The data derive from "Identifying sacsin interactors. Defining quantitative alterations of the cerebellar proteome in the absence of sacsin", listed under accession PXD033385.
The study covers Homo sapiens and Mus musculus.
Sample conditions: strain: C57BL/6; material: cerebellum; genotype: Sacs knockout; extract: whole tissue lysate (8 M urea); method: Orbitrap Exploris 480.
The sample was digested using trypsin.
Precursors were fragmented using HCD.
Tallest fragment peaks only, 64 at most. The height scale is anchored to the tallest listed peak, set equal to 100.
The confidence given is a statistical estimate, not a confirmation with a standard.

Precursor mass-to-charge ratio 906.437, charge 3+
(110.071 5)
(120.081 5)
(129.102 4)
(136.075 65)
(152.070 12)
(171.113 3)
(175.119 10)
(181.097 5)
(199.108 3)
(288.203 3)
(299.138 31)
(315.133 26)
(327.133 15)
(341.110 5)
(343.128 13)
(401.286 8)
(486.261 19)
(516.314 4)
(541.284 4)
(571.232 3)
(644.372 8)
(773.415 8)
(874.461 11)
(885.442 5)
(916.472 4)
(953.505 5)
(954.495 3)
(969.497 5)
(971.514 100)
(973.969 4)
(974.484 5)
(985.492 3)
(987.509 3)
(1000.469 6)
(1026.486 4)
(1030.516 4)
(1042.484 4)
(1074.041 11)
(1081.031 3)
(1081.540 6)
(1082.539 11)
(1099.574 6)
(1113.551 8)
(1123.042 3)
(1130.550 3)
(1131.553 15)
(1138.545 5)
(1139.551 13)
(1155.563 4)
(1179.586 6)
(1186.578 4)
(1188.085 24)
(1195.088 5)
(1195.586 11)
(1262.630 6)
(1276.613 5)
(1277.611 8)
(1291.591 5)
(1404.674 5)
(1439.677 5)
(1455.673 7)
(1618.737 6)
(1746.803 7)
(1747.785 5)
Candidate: not identified
Observed mass: 2716.289 Da